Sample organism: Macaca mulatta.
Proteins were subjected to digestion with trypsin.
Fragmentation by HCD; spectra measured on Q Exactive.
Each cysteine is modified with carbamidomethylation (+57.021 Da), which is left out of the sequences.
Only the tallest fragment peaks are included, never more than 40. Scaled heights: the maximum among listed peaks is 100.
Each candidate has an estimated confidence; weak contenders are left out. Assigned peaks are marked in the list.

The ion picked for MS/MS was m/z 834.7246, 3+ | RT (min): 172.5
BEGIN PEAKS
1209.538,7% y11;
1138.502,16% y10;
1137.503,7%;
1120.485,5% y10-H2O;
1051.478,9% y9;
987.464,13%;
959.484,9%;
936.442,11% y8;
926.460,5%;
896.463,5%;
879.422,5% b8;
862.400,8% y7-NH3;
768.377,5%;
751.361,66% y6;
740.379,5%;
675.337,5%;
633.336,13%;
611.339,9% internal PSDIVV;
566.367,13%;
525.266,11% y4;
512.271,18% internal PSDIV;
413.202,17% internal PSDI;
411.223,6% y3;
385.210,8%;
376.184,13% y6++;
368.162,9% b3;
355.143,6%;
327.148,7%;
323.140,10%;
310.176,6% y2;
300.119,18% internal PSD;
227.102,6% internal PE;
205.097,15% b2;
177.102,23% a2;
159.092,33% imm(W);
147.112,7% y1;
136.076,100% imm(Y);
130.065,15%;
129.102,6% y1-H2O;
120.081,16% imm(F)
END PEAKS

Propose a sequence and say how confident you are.
1. GFYPSDIVVEWASN(+0.98)GQPENTYK - 0.90

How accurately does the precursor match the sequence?
Error in ppm: +5.3 (calculated m/z 834.7202).